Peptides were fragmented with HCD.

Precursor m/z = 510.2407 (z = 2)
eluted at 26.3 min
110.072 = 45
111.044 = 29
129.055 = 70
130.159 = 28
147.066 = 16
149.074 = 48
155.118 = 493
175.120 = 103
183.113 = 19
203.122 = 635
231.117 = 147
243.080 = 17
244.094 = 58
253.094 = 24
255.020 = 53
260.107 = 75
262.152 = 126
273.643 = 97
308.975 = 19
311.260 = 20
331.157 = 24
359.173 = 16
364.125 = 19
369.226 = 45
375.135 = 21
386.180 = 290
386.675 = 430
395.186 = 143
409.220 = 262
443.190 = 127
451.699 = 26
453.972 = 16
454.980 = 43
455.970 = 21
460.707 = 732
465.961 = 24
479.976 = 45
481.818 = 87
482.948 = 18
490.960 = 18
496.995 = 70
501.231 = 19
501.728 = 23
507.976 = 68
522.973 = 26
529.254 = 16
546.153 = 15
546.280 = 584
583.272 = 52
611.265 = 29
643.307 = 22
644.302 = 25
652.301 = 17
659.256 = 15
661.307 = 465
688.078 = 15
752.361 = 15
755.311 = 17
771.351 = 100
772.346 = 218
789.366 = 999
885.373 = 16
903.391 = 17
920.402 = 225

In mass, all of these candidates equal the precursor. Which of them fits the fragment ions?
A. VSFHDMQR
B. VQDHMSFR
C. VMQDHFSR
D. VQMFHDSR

C: VMQDHFSR.

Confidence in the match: 0.99
Fragment matches: [(789.366, "y6"), (460.707, "y7²⁺"), (203.122, "a2"), (546.280, "y4"), (661.307, "y5"), (386.675, "y6-NH3²⁺"), (386.180, "y6-H2O²⁺"), (409.220, "y3"), (920.402, "y7"), (772.346, "y6-NH3"), (231.117, "b2"), (395.186, "y6²⁺"), (262.152, "y2"), (175.120, "y1"), (771.351, "y6-H2O"), (273.643, "y4²⁺"), (260.107, "internal MQ"), (244.094, "internal QD"), (110.072, "Imm-H"), (611.265, "b5"), (451.699, "y7-H2O²⁺"), (331.157, "y5²⁺"), (253.094, "internal DH"), (501.728, "parent-NH3²⁺"), (375.135, "internal MQD"), (501.231, "parent-H2O²⁺"), (529.254, "y4-NH3"), (359.173, "b3")]